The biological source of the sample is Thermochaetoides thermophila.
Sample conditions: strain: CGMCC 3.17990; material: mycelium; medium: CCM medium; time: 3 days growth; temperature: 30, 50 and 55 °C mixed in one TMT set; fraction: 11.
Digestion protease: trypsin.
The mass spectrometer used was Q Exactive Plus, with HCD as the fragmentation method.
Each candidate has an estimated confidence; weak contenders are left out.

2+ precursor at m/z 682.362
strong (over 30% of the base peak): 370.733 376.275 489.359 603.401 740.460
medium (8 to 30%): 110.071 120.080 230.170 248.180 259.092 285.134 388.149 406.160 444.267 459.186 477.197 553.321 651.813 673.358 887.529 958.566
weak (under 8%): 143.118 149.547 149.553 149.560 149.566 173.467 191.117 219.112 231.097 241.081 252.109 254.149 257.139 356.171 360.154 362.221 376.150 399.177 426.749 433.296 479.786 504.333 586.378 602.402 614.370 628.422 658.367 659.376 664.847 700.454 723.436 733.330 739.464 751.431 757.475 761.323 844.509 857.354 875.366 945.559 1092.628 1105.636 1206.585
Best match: EEFAFHNLK[+229.1629] (confidence 99%)
Molecular formula: C61[13C]4H95N14[15N]O17 | Monoisotopic mass: 1362.7135 Da | Intensity explained: 82% | Backbone bonds with an ion: 7 of 8 | From protein: Putative GTP binding protein (CTHT_0001700, G0RZ49) | Position in protein: 199-207 | Neutral mass: 1362.709 Da | Residues the ladder does not order: none
Identified fragments: imm. H at 110.071, imm. F at 120.080, internal FA-CO at 191.117, internal FA at 219.112, cleaved tag at 230.170, a2 at 231.097, b2-H2O at 241.081, internal HN at 252.109, internal FH-CO at 257.139, b2 at 259.092, internal FH at 285.134, internal AFH at 356.171, y4-NH3++ at 362.221, y4++ at 370.733, y1 at 376.275, b3-H2O at 388.149, internal FHN at 399.177, b3 at 406.160, y5++ at 444.267, b4-H2O at 459.186, b4 at 477.197, y6++ at 479.786, y2 at 489.359, y7++ at 553.321, y3-NH3 at 586.378, y3 at 603.401, precursor-H2O++ at 673.358, y4-NH3 at 723.436, a6 at 733.330, y4 at 740.460, b6 at 761.323, b7-H2O at 857.354, b7 at 875.366, y5 at 887.529, y6 at 958.566, y7 at 1105.636